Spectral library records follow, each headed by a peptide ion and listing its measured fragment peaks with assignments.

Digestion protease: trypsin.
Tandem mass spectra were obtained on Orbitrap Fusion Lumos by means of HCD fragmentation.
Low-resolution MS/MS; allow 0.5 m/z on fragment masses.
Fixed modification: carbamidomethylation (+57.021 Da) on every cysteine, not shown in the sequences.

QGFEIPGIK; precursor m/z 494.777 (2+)
486.1:100.00 [precursor-H2O²⁺] 414.3:89.06 [y4] 527.4:22.07 [y5] 415.3:20.94 [y4 M+1]
656.5:19.98 [y6] 445.2:18.96 [b4-NH3] 277.2:18.05 711.4:14.49 [b7-H2O]
557.3:13.00 [b5-H2O] 803.5:11.62 [y7] 444.3:11.25 [b4-H2O] 316.2:10.45 [b3-NH3]
638.4:9.83 [y6-H2O] 317.3:9.58 [y3] 860.5:9.43 [y8] 288.2:9.33
268.2:8.98 657.4:7.48 [y6 M+1] 528.4:7.20 [y5 M+1] 712.4:6.32
804.5:6.05 [y7 M+1] 558.3:6.00 824.5:5.55 [b8-H2O] 861.5:5.49 [y8 M+1]
353.3:5.18 615.4:5.18 396.3:5.12 [y4-H2O] 274.3:4.93
168.1:4.82 [b2-H2O] 169.0:4.68 417.3:4.65 477.4:4.63
381.3:4.43 155.1:4.19 260.2:4.13 [y2] 446.2:4.06 [b4-NH3 M+1]
186.1:3.86 [b2] 502.3:3.84 819.5:3.70 796.5:3.67
Confidence: 0.99